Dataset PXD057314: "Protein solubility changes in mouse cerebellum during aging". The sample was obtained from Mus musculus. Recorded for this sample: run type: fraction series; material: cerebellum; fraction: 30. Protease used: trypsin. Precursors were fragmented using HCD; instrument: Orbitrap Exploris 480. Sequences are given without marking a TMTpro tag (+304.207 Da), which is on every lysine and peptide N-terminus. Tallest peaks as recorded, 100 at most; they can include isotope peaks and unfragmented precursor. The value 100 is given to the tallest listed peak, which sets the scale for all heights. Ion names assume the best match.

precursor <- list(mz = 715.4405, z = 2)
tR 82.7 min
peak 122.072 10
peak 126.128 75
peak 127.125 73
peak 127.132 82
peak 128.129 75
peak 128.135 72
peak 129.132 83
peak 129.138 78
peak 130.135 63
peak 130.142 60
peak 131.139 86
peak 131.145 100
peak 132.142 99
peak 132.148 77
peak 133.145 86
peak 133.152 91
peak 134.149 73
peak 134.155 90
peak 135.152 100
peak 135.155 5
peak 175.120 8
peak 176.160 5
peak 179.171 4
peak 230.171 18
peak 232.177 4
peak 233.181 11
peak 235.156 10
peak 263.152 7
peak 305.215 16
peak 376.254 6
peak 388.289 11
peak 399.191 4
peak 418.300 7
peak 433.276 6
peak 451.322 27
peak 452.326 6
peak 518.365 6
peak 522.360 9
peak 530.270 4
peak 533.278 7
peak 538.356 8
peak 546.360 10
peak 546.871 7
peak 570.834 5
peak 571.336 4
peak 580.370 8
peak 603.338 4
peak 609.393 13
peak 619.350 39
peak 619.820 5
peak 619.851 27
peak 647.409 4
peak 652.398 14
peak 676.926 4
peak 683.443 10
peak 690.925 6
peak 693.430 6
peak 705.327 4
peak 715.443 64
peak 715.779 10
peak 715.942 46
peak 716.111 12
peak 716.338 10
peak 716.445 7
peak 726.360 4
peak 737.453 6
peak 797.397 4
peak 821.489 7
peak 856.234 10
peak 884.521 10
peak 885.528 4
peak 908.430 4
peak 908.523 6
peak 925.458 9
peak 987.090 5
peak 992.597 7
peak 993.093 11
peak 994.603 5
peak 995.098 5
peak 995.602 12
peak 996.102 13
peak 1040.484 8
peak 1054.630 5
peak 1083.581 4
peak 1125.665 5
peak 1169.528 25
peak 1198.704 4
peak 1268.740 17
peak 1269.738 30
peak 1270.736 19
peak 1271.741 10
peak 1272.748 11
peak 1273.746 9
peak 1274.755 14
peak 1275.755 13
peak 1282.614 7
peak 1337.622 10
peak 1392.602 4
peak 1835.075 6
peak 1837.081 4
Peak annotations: 451.322 [y_1 +K] | 522.360 [y_2 +A] | 609.393 [y_3 +S] | 737.453 [y_4 +Q] | 884.521 [y_5 +F] | 1054.630 [y_7 +GI] | 376.254 [b_1 +A] | 433.276 [b_2 +G] | 546.360 [b_3 +I] | 693.430 [b_4 +F] | 821.489 [b_5 +Q] | 908.523 [b_6 +S] | 518.365 [a_3] | 715.443 [p²⁺] | 305.215 [cleaved tag] | 126.128 [tag reporter] | 127.125 [tag reporter] | 127.132 [tag reporter] | 128.129 [tag reporter] | 128.135 [tag reporter] | 129.132 [tag reporter] | 129.138 [tag reporter] | 130.135 [tag reporter] | 130.142 [tag reporter] | 131.139 [tag reporter] | 131.145 [tag reporter] | 132.142 [tag reporter] | 132.148 [tag reporter] | 133.145 [tag reporter] | 133.152 [tag reporter] | 134.149 [tag reporter] | 134.155 [tag reporter] | 135.152 [tag reporter] | 135.155 [tag reporter] | 452.326 [y_1 13C] | 715.942 [p²⁺ 13C] | 716.445 [p²⁺ 13C2] | 885.528 [y_5 13C]
Peptide matches:
#1 AGIFQSAK: firm, 99%
Modifications: only the fixed ones
Calculated monoisotopic mass: 1428.8586 Da
Share of listed intensity explained: 75%
Cleavages seen: 7 of 7
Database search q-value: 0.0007
Protein's organism: Mus musculus
Measured neutral mass: 1428.866 Da
Order taken from the database: none